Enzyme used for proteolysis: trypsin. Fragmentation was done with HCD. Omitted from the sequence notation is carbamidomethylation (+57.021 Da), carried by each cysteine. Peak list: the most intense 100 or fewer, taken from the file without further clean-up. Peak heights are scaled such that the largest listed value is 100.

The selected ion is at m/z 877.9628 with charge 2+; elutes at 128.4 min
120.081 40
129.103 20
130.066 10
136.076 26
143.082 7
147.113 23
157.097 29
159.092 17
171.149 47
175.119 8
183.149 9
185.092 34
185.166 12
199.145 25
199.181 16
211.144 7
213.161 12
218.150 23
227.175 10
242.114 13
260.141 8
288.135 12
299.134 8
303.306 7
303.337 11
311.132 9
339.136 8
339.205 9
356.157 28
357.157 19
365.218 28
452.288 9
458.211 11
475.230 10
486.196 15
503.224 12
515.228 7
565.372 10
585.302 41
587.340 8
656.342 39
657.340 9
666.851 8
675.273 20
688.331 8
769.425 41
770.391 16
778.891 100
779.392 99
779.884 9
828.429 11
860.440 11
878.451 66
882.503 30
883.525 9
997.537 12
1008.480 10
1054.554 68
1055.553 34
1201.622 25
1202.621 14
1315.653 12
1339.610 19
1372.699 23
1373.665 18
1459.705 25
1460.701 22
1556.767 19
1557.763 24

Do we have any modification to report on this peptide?
No modification to report.

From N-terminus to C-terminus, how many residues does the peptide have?
17 residues in total.

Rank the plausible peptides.
VVPSGNFGDILAGYFAK
Estimated confidence: 99%

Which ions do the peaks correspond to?
147.11 y(1), 218.15 y(2), 365.22 y(3), 585.30 y(5), 656.34 y(6), 769.43 y(7), 882.50 y(8), 997.54 y(9), 1054.55 y(10), 1201.62 y(11), 1315.65 y(12), 1372.70 y(13), 1459.71 y(14), 1556.77 y(15), 778.89 y(15) 2+, 828.43 y(16) 2+, 199.15 b(2), 129.10 y(1)-H2O, 770.39 y(15)-NH3 2+, 1373.67 b(14)-NH3, 171.15 a(2), 157.10 PS-CO internal, 185.09 PS internal, 199.18 IL-CO internal, 227.18 IL internal, 242.11 PSG internal, 356.16 PSGN internal, 503.22 PSGNF internal, 120.08 imm. F, 136.08 imm. Y, 657.34 y(6) 13C, 779.39 y(15) 2+ 13C, 1055.55 y(10) 13C, 1202.62 y(11) 13C, 1460.70 y(14) 13C, 1557.76 y(15) 13C

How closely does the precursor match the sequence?
From the calculated m/z, 877.9592, an error of +4.1 ppm follows.

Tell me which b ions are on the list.
b2.

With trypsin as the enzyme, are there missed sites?
No, none.